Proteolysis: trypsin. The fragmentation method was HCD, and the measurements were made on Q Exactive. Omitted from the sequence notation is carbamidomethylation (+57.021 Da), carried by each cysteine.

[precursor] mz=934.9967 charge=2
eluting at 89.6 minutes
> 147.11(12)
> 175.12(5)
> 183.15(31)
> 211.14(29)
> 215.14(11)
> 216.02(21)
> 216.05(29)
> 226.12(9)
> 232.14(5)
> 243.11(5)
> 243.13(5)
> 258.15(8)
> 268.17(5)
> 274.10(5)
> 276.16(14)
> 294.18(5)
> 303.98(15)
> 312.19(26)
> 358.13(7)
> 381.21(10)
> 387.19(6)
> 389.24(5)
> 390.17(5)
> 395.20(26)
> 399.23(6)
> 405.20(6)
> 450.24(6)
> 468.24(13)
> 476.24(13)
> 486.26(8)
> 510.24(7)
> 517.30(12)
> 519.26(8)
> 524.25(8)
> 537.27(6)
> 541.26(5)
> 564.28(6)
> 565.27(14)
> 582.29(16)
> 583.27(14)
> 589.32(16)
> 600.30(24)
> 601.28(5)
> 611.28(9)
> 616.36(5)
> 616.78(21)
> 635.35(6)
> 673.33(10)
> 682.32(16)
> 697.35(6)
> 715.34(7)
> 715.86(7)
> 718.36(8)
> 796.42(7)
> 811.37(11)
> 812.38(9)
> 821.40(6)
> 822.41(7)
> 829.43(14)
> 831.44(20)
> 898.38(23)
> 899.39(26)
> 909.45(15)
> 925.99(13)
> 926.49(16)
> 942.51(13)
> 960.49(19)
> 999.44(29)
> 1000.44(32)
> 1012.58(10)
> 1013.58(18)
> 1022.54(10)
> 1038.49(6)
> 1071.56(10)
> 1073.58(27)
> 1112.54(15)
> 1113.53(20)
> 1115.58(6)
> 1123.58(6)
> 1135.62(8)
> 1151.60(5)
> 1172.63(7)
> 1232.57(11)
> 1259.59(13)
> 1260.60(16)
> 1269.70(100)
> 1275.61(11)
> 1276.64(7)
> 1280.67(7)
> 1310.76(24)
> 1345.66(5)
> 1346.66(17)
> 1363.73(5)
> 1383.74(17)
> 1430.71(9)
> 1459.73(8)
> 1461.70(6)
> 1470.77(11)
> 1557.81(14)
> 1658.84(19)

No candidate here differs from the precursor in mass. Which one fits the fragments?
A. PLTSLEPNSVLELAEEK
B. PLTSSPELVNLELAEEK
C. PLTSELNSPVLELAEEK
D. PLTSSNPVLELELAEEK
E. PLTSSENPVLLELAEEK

Select D (PLTSSNPVLELELAEEK). The b and y ions that match come to 14 for A, 16 for B, 14 for C, 24 for D and 16 for E.

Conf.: very strong
Ions assigned:
147.11,y1
183.15,a2
211.14,b2
215.14,internal LT
243.13,internal LE
258.15,y2-H2O
276.16,y2
294.18,b3-H2O
312.19,b3
381.21,b4-H2O
387.19,y3-H2O
390.17,internal TSSN
399.23,b4
405.20,y3
468.24,b5-H2O
476.24,y4
486.26,b5
582.29,b6-H2O
583.27,b6-NH3
589.32,y5
600.30,b6
635.35,y11^2
697.35,b7
718.36,y6
796.42,b8
831.44,y7
925.99,p-H2O^2
926.49,p-NH3^2
960.49,y8
1073.58,y9
1172.63,y10
1269.70,y11
1280.67,b12
1383.74,y12
1470.77,y13
1557.81,y14
1658.84,y15